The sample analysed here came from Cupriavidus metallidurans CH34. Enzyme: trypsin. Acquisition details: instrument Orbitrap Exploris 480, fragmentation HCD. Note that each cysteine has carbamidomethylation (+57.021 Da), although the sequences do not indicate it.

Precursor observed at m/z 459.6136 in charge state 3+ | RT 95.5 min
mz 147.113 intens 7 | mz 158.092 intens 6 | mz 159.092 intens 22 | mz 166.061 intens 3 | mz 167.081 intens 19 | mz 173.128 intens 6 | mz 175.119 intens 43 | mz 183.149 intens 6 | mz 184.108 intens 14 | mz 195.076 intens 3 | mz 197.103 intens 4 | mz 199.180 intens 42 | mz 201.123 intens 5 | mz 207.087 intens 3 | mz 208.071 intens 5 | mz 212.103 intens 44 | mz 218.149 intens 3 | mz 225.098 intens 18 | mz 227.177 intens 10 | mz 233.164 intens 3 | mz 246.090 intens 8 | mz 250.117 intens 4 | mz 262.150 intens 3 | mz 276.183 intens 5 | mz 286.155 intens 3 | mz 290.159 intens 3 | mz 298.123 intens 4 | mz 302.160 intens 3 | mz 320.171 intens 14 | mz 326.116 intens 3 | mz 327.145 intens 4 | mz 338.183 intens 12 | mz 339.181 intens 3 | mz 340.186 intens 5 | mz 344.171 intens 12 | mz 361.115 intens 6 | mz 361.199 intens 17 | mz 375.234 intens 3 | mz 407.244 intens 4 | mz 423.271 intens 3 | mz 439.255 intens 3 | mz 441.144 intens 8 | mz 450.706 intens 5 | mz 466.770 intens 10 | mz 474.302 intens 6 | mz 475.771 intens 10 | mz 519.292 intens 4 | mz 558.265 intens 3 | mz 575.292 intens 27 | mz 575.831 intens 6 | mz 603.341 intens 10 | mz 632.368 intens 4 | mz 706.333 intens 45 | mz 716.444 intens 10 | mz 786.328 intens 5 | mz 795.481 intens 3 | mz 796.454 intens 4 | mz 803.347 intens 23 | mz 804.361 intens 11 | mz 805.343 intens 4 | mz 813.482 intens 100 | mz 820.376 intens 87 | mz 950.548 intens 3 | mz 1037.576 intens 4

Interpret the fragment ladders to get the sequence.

The precursor, m/z 459.6136 with charge state 3+, has neutral mass 1375.819 Da.

From the C-terminus, the y series, with water plus one proton (19.018) as its origin:
y1 175.119: +156.101 = R
y2 262.150: +87.031 = S
y3 375.234: +113.084 = L/I
y4 474.302: +99.068 = V
y5 603.341: +129.039 = E
y6 716.444: +113.103 = L/I
y7 813.482: +97.038 = P
y8 950.548: +137.066 = H
y9 1037.576: +87.028 = S
Gap between the last y ion and the whole peptide (MH+): 339.25 = a gap (residues unknown)

These singly charged ions give only part of the sequence: <339.25>SHPLEVLSR. Leu and Ile weigh the same, so both are written L.

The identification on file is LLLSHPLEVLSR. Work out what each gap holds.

LLL accounts for the 339.25 gap (calc. 339.252).
Total: 1375.819 Da calculated, 1375.819 Da from the precursor.

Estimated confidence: confident, 99%
Marked peaks: 158.092 -> y1-NH3, 175.119 -> y1, 199.180 -> a2, 227.177 -> b2, 262.150 -> y2, 320.171 -> internal-LSH-H2O, 338.183 -> internal-LSH, 340.186 -> internal-PLE, 375.234 -> y3, 407.244 -> y7++, 439.255 -> internal-PLEV, 466.770 -> y8-H2O++, 474.302 -> y4, 475.771 -> y8++, 519.292 -> y9++, 575.831 -> y10++, 603.341 -> y5, 632.368 -> y11++, 716.444 -> y6, 795.481 -> y7-H2O, 796.454 -> y7-NH3, 813.482 -> y7, 950.548 -> y8, 1037.576 -> y9